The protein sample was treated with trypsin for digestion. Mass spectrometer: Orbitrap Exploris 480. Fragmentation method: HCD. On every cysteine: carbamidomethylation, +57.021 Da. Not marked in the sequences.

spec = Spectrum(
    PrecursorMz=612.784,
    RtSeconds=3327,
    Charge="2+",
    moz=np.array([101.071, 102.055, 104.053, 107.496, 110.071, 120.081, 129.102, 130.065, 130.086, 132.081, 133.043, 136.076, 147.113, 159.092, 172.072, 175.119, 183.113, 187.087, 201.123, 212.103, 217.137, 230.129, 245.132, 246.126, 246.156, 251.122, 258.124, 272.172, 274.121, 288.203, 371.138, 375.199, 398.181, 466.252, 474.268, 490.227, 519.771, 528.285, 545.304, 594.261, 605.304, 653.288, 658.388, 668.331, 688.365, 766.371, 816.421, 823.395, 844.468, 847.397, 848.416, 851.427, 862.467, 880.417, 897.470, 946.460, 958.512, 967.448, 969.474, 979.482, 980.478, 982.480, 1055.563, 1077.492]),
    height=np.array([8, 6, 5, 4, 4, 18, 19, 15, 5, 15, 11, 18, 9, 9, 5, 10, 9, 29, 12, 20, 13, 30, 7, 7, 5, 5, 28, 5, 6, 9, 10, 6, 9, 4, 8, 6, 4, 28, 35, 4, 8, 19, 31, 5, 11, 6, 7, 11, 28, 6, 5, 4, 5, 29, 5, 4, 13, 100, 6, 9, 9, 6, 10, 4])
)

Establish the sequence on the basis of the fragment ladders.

Converting the precursor at m/z 612.784 (2+) to neutral mass gives 1223.553 Da.

Reading from the C-terminal end, the y series starts at water plus a proton (19.018):
y1 175.119: +156.101 = R
y2 246.156: +71.037 = A
y3 375.199: +129.043 = E
y4 490.227: +115.028 = D
y5 653.288: +163.061 = Y
y6 766.371: +113.083 = L/I
y7 823.395: +57.024 = G
y8 880.417: +57.022 = G
y9 967.448: +87.031 = S
Step from the last y ion to MH+: 257.11 = possibly A + W, or E + Q (order not shown)

Putting the steps together: [257.11]SGGLYDEAR. This is not a full sequence. Each L may be isoleucine.

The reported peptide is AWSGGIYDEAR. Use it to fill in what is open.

257.11 = AW (calculated 257.116)
The whole peptide comes to 1223.557 Da, against 1223.553 measured.

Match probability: 0.99
Labelled peaks: 967.45 y9+ | 230.13 a2+ | 880.42 y8+ | 258.12 b2+ | 653.29 y5+ | 136.08 imm. Y | 823.40 y7+ | 175.12 y1+ | 159.09 imm. W | 766.37 y6+ | 375.20 y3+ | 102.06 imm. E | 490.23 y4+ | 246.16 y2+